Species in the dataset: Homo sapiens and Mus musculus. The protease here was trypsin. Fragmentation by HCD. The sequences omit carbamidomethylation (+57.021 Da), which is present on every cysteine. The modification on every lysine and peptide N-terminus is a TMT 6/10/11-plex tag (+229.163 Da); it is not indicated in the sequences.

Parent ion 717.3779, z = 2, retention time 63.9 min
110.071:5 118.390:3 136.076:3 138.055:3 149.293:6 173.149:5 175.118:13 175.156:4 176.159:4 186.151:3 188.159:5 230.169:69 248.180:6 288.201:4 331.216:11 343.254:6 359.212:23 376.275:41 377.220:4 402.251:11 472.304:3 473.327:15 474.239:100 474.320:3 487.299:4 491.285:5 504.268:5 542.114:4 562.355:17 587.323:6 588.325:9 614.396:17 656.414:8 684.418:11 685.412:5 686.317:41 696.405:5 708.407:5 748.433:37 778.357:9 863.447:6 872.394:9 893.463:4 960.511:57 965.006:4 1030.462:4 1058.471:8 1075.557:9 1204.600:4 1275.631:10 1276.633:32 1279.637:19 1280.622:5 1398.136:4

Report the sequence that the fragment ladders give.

A neutral mass of 1432.741 Da follows from the precursor at m/z 717.3779 with charge 2+.

Start at 19.018 (water plus a proton) and follow the y series from the C-terminus:
y1 376.275: +357.257 = K(+229.16)
y2 562.355: +186.080 = W
y3 748.433: +186.078 = W
y5 960.511: +212.078 = a gap that fits D + P (order open)
From: last y ion; to: whole peptide (MH+); difference: 473.24 = a gap that fits D + E, or M(+15.99) + P, after taking off the terminal +229.16 (order open)

The b ladder begins at 1.007 (a proton) and is read from the N-terminus:
b1 359.212: +358.205 = E with the terminal +229.16
b2 474.239: +115.027 = D
b4 686.317: +212.078 = a gap that fits D + P (order open)
b5 872.394: +186.077 = W
b6 1058.471: +186.077 = W
Whole peptide (MH+, less water) minus the last b ion: 357.27 = K(+229.16)

The steps fix ED{212.078}WWK, where a mass stands for residues that they leave open.

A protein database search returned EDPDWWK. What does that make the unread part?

PD weighs 212.080, for the gap of 212.078.
Calculated mass 1432.739 Da; observed 1432.741 Da.

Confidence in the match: 99%
Assignments:
y1 376.275
y2 562.355
y3 748.433
y5 960.511
b1 359.212
b2 474.239
b4 686.317
b5 872.394
b6 1058.471
a1 331.216
cleaved tag 230.169